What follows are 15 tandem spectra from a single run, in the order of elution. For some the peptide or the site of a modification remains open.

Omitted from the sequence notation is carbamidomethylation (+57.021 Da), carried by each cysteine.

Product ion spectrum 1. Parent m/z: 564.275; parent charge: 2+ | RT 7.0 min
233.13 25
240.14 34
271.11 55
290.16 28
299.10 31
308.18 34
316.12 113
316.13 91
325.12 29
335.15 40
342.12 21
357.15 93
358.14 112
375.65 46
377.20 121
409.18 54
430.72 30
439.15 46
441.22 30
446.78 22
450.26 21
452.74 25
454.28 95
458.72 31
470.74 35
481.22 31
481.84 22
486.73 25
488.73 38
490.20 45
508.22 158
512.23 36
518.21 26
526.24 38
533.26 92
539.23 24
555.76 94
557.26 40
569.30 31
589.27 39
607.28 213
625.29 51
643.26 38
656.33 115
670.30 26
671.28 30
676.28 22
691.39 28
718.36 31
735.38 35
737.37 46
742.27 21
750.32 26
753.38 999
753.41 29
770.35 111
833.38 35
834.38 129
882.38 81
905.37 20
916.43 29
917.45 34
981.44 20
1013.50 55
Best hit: NPYPSDHAVK, 99%
Molecular formula: C50H74N14O16
Peak assignments:
233.13 25 unassigned
240.14 34 unassigned
271.11 55 unassigned
290.16 28 unassigned
299.10 31 unassigned
308.18 34 unassigned
316.12 113 unassigned
316.13 91 unassigned
325.12 29 unassigned
335.15 40 unassigned
342.12 21 unassigned
357.15 93 b3-H2O
358.14 112 b3-NH3
375.65 46 unassigned
377.20 121 y7^2+
409.18 54 unassigned
430.72 30 unassigned
439.15 46 unassigned
441.22 30 unassigned
446.78 22 unassigned
450.26 21 unassigned
452.74 25 unassigned
454.28 95 y4
458.72 31 unassigned
470.74 35 unassigned
481.22 31 unassigned
481.84 22 unassigned
486.73 25 unassigned
488.73 38 unassigned
490.20 45 unassigned
508.22 158 unassigned
512.23 36 unassigned
518.21 26 unassigned
526.24 38 unassigned
533.26 92 unassigned
539.23 24 unassigned
555.76 94 precursor-NH3^2+
557.26 40 unassigned
569.30 31 y5
589.27 39 unassigned
607.28 213 internal-PSDHAV
625.29 51 unassigned
643.26 38 unassigned
656.33 115 y6
670.30 26 unassigned
671.28 30 unassigned
676.28 22 unassigned
691.39 28 unassigned
718.36 31 unassigned
735.38 35 y7-H2O
737.37 46 unassigned
742.27 21 unassigned
750.32 26 unassigned
753.38 999 y7
753.41 29 unassigned
770.35 111 unassigned
833.38 35 unassigned
834.38 129 unassigned
882.38 81 b8
905.37 20 unassigned
916.43 29 y8
917.45 34 unassigned
981.44 20 b9
1013.50 55 y9

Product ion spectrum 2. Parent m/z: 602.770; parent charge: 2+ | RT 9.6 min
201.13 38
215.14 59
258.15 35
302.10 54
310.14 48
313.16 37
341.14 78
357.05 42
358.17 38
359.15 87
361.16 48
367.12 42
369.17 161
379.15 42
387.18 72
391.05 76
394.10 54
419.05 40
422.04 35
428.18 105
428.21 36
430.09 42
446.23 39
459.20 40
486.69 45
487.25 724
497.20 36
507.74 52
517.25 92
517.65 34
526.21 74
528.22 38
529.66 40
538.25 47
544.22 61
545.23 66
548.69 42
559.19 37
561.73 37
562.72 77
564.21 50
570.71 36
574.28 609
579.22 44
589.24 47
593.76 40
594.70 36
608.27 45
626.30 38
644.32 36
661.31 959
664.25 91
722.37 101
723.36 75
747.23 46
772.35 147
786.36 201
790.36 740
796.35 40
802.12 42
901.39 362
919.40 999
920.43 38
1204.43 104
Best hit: GDLEESSPGEGK, 90%
Molecular formula: C48H77N13O23
Peak assignments:
201.13 38 unassigned
215.14 59 unassigned
258.15 35 a3
302.10 54 unassigned
310.14 48 unassigned
313.16 37 unassigned
341.14 78 internal-PGEG
357.05 42 unassigned
358.17 38 unassigned
359.15 87 unassigned
361.16 48 unassigned
367.12 42 unassigned
369.17 161 unassigned
379.15 42 unassigned
387.18 72 unassigned
391.05 76 unassigned
394.10 54 unassigned
419.05 40 unassigned
422.04 35 unassigned
428.18 105 unassigned
428.21 36 unassigned
430.09 42 unassigned
446.23 39 unassigned
459.20 40 unassigned
486.69 45 unassigned
487.25 724 y5
497.20 36 unassigned
507.74 52 y10-H2O^2+
517.25 92 unassigned
517.65 34 unassigned
526.21 74 b5-H2O
528.22 38 unassigned
529.66 40 unassigned
538.25 47 unassigned
544.22 61 b5
545.23 66 unassigned
548.69 42 unassigned
559.19 37 unassigned
561.73 37 unassigned
562.72 77 unassigned
564.21 50 unassigned
570.71 36 unassigned
574.28 609 y6
579.22 44 unassigned
589.24 47 unassigned
593.76 40 precursor-H2O^2+
594.70 36 unassigned
608.27 45 unassigned
626.30 38 unassigned
644.32 36 unassigned
661.31 959 y7
664.25 91 unassigned
722.37 101 unassigned
723.36 75 unassigned
747.23 46 unassigned
772.35 147 y8-H2O
786.36 201 unassigned
790.36 740 y8
796.35 40 unassigned
802.12 42 unassigned
901.39 362 y9-H2O
919.40 999 y9
920.43 38 unassigned
1204.43 104 unassigned

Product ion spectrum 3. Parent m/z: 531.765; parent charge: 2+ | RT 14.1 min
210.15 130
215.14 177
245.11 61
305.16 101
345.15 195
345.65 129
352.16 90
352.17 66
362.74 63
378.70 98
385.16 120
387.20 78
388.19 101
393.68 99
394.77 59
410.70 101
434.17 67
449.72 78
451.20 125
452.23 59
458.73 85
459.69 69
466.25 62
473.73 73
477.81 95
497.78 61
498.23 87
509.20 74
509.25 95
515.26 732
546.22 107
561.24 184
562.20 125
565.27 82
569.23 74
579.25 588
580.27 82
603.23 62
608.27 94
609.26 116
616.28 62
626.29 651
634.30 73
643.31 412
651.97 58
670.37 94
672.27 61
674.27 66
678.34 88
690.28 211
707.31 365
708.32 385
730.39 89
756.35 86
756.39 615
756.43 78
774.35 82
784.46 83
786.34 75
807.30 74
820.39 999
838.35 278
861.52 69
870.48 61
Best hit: ELLQQM(+15.99)ER, 75% / something else, 25%
Peak assignments:
210.15 130 unassigned
215.14 177 a2
245.11 61 unassigned
305.16 101 unassigned
345.15 195 y5-H2O^2+
345.65 129 y5-NH3^2+
352.16 90 unassigned
352.17 66 unassigned
362.74 63 unassigned
378.70 98 y6-CH4SO^2+
385.16 120 unassigned
387.20 78 unassigned
388.19 101 unassigned
393.68 99 unassigned
394.77 59 unassigned
410.70 101 y6^2+
434.17 67 y3-NH3
449.72 78 unassigned
451.20 125 y3
452.23 59 unassigned
458.73 85 y7-NH3^2+
459.69 69 unassigned
466.25 62 unassigned
473.73 73 unassigned
477.81 95 unassigned
497.78 61 unassigned
498.23 87 unassigned
509.20 74 unassigned
509.25 95 unassigned
515.26 732 unassigned
546.22 107 unassigned
561.24 184 y4-H2O
562.20 125 unassigned
565.27 82 unassigned
569.23 74 unassigned
579.25 588 y4
580.27 82 unassigned
603.23 62 unassigned
608.27 94 unassigned
609.26 116 unassigned
616.28 62 unassigned
626.29 651 unassigned
634.30 73 unassigned
643.31 412 y5-CH4SO
651.97 58 unassigned
670.37 94 unassigned
672.27 61 unassigned
674.27 66 unassigned
678.34 88 unassigned
690.28 211 y5-NH3
707.31 365 y5
708.32 385 unassigned
730.39 89 unassigned
756.35 86 unassigned
756.39 615 y6-CH4SO
756.43 78 unassigned
774.35 82 unassigned
784.46 83 unassigned
786.34 75 unassigned
807.30 74 unassigned
820.39 999 y6
838.35 278 unassigned
861.52 69 unassigned
870.48 61 unassigned

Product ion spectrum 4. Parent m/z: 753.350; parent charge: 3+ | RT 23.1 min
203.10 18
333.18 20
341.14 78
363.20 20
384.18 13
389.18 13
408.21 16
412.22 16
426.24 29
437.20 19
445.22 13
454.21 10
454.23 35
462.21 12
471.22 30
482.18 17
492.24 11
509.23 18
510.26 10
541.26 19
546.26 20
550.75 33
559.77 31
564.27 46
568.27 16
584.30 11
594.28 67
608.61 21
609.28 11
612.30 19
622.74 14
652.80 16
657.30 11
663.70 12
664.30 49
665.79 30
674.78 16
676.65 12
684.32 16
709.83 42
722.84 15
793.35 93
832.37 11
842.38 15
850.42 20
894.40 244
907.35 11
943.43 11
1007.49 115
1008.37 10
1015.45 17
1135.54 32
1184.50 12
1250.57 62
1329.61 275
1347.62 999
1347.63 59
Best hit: unassigned

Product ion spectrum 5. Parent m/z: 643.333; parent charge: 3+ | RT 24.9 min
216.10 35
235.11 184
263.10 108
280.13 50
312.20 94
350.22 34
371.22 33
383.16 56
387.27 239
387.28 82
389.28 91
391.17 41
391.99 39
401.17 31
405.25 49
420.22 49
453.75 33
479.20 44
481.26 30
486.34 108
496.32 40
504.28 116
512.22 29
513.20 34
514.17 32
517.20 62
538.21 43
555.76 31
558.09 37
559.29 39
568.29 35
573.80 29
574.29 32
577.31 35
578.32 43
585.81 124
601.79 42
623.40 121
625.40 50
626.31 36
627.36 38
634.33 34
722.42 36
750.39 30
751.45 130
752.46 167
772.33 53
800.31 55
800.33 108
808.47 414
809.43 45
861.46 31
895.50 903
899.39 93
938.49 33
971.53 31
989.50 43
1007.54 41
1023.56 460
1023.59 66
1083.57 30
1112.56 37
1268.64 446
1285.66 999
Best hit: no reliable match

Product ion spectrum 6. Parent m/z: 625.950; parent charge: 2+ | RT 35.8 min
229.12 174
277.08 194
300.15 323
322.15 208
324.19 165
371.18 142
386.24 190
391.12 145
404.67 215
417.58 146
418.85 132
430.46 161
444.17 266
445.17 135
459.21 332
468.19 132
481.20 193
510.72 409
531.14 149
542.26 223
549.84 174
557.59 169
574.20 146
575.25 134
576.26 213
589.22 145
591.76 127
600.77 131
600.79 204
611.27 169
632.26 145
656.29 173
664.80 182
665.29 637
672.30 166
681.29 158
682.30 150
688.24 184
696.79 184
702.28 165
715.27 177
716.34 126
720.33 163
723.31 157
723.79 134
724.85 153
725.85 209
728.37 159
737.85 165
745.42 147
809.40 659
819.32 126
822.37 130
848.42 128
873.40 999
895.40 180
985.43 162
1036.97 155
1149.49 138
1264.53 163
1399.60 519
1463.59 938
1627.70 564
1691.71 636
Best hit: no confident match

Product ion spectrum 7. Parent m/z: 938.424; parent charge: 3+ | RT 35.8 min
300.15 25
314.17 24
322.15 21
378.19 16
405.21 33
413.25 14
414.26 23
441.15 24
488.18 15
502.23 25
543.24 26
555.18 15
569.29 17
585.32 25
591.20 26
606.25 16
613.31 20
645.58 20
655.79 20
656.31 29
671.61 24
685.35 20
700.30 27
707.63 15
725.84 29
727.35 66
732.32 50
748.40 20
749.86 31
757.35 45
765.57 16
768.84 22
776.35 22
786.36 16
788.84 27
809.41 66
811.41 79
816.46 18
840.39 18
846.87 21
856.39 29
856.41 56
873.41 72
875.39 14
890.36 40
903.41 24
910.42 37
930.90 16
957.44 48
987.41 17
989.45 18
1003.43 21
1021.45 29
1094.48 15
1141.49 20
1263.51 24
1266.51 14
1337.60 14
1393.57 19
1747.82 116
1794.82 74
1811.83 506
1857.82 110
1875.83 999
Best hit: no reliable match

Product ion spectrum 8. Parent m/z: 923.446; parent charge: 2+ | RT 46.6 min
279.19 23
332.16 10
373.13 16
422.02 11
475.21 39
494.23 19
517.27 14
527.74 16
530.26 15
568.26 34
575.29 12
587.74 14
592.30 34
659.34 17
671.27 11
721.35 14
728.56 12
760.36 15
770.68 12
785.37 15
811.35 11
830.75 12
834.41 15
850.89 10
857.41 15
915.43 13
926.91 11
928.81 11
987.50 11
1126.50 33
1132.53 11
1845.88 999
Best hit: YLESVKPFANEEEYK, 90%
Molecular formula: C85H124N18O28
Peak assignments:
279.19 23 unassigned
332.16 10 unassigned
373.13 16 unassigned
422.02 11 unassigned
475.21 39 b4-H2O
494.23 19 unassigned
517.27 14 unassigned
527.74 16 unassigned
530.26 15 unassigned
568.26 34 y4
575.29 12 b10^2+
587.74 14 unassigned
592.30 34 b5
659.34 17 unassigned
671.27 11 unassigned
721.35 14 unassigned
728.56 12 unassigned
760.36 15 b13-NH3^2+
770.68 12 unassigned
785.37 15 y13^2+
811.35 11 y6
830.75 12 unassigned
834.41 15 unassigned
850.89 10 unassigned
857.41 15 unassigned
915.43 13 unassigned
926.91 11 unassigned
928.81 11 unassigned
987.50 11 unassigned
1126.50 33 y9
1132.53 11 unassigned
1845.88 999 precursor

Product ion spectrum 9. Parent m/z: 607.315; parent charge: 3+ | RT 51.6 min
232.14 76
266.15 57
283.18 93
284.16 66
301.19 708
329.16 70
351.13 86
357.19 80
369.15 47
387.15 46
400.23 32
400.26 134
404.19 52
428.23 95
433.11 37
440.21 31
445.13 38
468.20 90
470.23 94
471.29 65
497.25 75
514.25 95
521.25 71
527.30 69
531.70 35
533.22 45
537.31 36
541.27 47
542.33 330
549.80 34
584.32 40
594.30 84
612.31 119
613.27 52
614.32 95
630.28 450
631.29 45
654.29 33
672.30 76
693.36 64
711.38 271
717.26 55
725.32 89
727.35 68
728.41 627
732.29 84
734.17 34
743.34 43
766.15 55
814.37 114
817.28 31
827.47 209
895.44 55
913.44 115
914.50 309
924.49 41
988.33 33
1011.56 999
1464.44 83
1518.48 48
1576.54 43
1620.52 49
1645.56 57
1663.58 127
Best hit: no peptide assigned

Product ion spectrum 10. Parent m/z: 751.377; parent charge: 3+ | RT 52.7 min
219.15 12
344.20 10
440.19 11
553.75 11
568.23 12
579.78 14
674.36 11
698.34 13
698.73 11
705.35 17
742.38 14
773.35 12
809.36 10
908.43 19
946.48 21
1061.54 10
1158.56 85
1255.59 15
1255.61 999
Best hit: unknown

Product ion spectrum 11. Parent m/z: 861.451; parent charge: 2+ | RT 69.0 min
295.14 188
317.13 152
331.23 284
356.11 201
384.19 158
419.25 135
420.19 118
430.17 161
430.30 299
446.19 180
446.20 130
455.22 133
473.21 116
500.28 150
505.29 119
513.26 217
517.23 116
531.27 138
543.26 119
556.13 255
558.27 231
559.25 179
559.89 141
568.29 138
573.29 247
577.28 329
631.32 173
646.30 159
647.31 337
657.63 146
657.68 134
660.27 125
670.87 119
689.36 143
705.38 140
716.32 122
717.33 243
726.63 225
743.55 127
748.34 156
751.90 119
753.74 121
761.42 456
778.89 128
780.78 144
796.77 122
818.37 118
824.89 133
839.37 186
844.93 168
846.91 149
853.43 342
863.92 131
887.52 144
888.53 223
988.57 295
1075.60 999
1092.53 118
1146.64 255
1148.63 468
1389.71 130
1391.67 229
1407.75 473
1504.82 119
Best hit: NSLGGFASTQDTIVALK, 90%
Molecular formula: C75H124N20O26
Peak assignments:
295.14 188 unassigned
317.13 152 unassigned
331.23 284 y3
356.11 201 unassigned
384.19 158 unassigned
419.25 135 unassigned
420.19 118 unassigned
430.17 161 unassigned
430.30 299 y4
446.19 180 internal-TQDT
446.20 130 unassigned
455.22 133 unassigned
473.21 116 unassigned
500.28 150 unassigned
505.29 119 unassigned
513.26 217 unassigned
517.23 116 unassigned
531.27 138 unassigned
543.26 119 unassigned
556.13 255 unassigned
558.27 231 b6-H2O
559.25 179 b6-NH3
559.89 141 unassigned
568.29 138 unassigned
573.29 247 unassigned
577.28 329 unassigned
631.32 173 unassigned
646.30 159 unassigned
647.31 337 b7
657.63 146 unassigned
657.68 134 unassigned
660.27 125 unassigned
670.87 119 unassigned
689.36 143 unassigned
705.38 140 unassigned
716.32 122 unassigned
717.33 243 b8-NH3
726.63 225 unassigned
743.55 127 unassigned
748.34 156 unassigned
751.90 119 y15-H2O^2+
753.74 121 unassigned
761.42 456 unassigned
778.89 128 unassigned
780.78 144 unassigned
796.77 122 unassigned
818.37 118 b9-NH3
824.89 133 unassigned
839.37 186 unassigned
844.93 168 unassigned
846.91 149 unassigned
853.43 342 unassigned
863.92 131 unassigned
887.52 144 y8
888.53 223 unassigned
988.57 295 y9
1075.60 999 y10
1092.53 118 unassigned
1146.64 255 y11
1148.63 468 unassigned
1389.71 130 y14-H2O
1391.67 229 b14
1407.75 473 y14
1504.82 119 unassigned

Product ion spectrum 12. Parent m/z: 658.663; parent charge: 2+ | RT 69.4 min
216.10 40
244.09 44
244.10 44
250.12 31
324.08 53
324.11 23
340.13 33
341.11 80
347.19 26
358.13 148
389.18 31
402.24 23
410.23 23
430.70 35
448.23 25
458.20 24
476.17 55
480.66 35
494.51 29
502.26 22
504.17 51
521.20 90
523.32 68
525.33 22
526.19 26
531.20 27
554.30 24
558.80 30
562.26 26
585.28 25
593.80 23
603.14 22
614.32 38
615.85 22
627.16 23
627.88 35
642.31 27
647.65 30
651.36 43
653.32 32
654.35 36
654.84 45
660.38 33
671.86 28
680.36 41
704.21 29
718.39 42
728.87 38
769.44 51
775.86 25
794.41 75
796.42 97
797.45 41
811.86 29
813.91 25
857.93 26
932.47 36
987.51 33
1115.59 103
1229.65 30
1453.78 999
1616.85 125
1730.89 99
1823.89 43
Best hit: no confident match

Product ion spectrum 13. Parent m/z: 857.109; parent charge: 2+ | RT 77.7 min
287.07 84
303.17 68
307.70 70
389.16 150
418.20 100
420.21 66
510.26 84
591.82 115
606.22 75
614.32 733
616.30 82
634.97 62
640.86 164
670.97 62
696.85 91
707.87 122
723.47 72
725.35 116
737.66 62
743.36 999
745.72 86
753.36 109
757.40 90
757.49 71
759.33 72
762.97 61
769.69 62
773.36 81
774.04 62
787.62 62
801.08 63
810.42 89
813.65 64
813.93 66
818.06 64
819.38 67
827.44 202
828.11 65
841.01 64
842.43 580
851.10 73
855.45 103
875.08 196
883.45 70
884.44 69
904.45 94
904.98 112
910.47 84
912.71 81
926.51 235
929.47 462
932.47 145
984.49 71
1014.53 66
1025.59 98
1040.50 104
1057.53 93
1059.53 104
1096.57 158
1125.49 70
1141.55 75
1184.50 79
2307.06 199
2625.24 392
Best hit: no peptide assigned
Some peaks fit a peptide that may have been co-isolated: AVFPQNGLVVSSVDVQSVEPVDQR/3 at m/z 857.11, with 418.20 is y3; 614.32 is y5; 827.44 is b8; 842.43 is y7; 926.51 is b9; 929.47 is y8; 1057.53 is y9

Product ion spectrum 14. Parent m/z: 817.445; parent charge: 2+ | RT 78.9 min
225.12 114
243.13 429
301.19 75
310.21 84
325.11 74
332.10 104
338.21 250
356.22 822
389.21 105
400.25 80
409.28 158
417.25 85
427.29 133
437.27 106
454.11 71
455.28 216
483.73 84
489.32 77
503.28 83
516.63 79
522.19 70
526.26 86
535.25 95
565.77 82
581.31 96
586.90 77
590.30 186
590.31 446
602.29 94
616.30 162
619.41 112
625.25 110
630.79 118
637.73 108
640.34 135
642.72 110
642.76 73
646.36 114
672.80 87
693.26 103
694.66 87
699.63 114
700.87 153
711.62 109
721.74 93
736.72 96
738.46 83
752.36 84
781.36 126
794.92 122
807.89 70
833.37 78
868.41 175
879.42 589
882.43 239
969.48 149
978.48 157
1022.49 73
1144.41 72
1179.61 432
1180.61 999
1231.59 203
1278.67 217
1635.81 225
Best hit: ELLVPLTSSMYVPGK, 99%
Molecular formula: C75H124N16O22S
Peak assignments:
225.12 114 unassigned
243.13 429 b2
301.19 75 y3
310.21 84 unassigned
325.11 74 unassigned
332.10 104 unassigned
338.21 250 b3-H2O
356.22 822 b3
389.21 105 unassigned
400.25 80 y4
409.28 158 unassigned
417.25 85 unassigned
427.29 133 unassigned
437.27 106 b4-H2O
454.11 71 unassigned
455.28 216 b4
483.73 84 unassigned
489.32 77 unassigned
503.28 83 unassigned
516.63 79 unassigned
522.19 70 unassigned
526.26 86 unassigned
535.25 95 unassigned
565.77 82 unassigned
581.31 96 y11-H2O^2+
586.90 77 unassigned
590.30 186 unassigned
590.31 446 y11^2+
602.29 94 unassigned
616.30 162 unassigned
619.41 112 unassigned
625.25 110 unassigned
630.79 118 unassigned
637.73 108 unassigned
640.34 135 unassigned
642.72 110 unassigned
642.76 73 unassigned
646.36 114 unassigned
672.80 87 unassigned
693.26 103 unassigned
694.66 87 unassigned
699.63 114 unassigned
700.87 153 unassigned
711.62 109 unassigned
721.74 93 unassigned
736.72 96 unassigned
738.46 83 unassigned
752.36 84 unassigned
781.36 126 unassigned
794.92 122 unassigned
807.89 70 unassigned
833.37 78 unassigned
868.41 175 y8
879.42 589 unassigned
882.43 239 unassigned
969.48 149 y9
978.48 157 unassigned
1022.49 73 unassigned
1144.41 72 unassigned
1179.61 432 y11
1180.61 999 unassigned
1231.59 203 unassigned
1278.67 217 y12
1635.81 225 unassigned

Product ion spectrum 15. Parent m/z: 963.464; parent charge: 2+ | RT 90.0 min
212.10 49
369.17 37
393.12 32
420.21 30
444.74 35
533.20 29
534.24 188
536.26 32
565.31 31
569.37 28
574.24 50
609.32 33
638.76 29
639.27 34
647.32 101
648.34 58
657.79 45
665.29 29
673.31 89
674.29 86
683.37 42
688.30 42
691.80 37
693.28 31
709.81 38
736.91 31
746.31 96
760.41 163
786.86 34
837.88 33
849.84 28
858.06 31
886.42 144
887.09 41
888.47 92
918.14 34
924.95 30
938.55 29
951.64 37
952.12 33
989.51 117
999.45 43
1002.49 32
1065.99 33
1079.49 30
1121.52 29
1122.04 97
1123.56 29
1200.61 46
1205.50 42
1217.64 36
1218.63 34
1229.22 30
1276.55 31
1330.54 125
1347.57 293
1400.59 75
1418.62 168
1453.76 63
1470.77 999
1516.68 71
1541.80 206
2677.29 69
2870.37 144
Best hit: unidentified

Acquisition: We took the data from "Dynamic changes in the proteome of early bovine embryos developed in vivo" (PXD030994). In terms of species, the sample is from Bos taurus. Sample details: strain: Holstein (donor dams); material: pooled embryos; setting: developed in vivo; time: 8-12 cell stage. Peptides were generated by digestion with trypsin. Data acquired on timsTOF Pro.